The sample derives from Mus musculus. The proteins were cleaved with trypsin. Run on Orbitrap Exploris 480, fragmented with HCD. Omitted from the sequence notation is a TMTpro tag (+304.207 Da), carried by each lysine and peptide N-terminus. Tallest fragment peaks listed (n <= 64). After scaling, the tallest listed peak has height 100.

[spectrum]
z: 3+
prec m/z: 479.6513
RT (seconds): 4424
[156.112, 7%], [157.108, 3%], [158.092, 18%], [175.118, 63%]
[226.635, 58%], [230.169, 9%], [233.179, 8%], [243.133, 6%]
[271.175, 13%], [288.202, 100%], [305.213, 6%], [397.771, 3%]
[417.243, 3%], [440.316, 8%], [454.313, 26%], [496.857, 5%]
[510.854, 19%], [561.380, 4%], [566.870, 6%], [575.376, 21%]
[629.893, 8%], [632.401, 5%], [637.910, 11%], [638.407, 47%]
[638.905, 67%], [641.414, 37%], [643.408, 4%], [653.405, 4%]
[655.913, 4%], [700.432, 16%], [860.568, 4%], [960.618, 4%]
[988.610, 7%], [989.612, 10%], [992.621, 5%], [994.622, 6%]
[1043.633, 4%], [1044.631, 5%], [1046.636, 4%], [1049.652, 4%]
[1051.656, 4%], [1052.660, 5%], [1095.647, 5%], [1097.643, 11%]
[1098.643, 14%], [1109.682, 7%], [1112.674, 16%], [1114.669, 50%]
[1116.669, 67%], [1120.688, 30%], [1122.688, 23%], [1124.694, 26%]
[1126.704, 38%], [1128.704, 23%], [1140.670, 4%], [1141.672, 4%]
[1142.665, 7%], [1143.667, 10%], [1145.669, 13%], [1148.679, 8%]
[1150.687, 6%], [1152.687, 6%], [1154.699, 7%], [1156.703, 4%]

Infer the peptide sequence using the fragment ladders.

The neutral mass of the precursor (m/z 479.6513, 3+) is 1435.932 Da.

y series | from C-terminus | start H2O + H+ (19.018):
y1 175.118: +156.100 = R
y2 288.202: +113.084 = L/I
y3 417.243: +129.041 = E
y5 643.408: +226.165 = a mass that would fit L/I + L/I
y6 700.432: +57.024 = G
Delta (MH+ - last y): 736.51 = K(+304.21) with the terminal +304.21

From these steps alone: KG[226.165]ELR. I and L are not distinguished.

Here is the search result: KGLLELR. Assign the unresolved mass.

226.165 = LL (calculated 226.168)
Peptide mass: 1435.937 Da (calculated).

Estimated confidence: confident
Marked peaks: y1 +R = 175.118; y2 +L = 288.202; y3 +E = 417.243; y5 +LL = 643.408; y6 +G = 700.432; b2 2+ +KG = 397.771; b3 2+ +L = 454.313; b4 2+ +L = 510.854; b5 2+ +E = 575.376; y1-H2O = 157.108; y1-NH3 = 158.092; y2-NH3 = 271.175; cleaved tag = 305.213